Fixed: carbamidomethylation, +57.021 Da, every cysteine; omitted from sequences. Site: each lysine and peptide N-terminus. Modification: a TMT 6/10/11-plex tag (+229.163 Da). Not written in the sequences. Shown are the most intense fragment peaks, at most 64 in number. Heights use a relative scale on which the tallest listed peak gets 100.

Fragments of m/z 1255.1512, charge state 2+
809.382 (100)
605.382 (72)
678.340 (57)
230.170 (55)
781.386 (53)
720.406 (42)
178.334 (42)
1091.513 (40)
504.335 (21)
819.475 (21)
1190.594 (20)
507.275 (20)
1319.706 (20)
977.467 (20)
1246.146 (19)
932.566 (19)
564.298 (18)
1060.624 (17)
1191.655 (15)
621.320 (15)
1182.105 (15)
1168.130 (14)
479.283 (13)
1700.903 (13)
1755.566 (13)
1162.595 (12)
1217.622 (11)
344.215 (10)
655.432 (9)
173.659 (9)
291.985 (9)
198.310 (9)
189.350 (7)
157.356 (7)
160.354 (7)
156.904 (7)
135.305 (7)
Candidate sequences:
- GGYGGGMPANVQMQLVDTKAG (confidence 99%)
Modified residues: only the fixed ones; Chemical formula: C102[13C]8H179N27[15N]2O33S2; Precursor mass error: +0.3 ppm; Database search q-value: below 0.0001; Source protein: CDC42 small effector protein 2 (CDC42SE2, Q9NRR3); Residues: 64-84; Observed mass: 2508.288 Da; Stretches of unproven order: G1-G2, P8-A9
Assignments: 809.382 = b(7) | 605.382 = y(4) | 678.340 = b(6) | 230.170 = tag ion | 781.386 = a(7) | 720.406 = y(5) | 1091.513 = b(10) | 504.335 = y(3) | 819.475 = y(6) | 1190.594 = b(11) | 507.275 = b(3) | 1319.706 = y(10) | 977.467 = b(9) | 1246.146 = precursor-18(2+) | 932.566 = y(7) | 564.298 = b(4) | 1060.624 = y(8) | 1191.655 = y(9) | 621.320 = b(5) | 1182.105 = b(19)(2+) | 479.283 = a(3) | 1700.903 = y(14) | 1162.595 = a(11) | 1217.622 = b(20)(2+) | 344.215 = b(2)

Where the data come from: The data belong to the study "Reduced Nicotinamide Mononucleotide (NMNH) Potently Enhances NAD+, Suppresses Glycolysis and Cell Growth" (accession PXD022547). Taxon: Homo sapiens. The sample: material: cultured cells. The proteins had been digested by trypsin. The peptide ions were fragmented by HCD; the mass spectrometer was Orbitrap Fusion Lumos.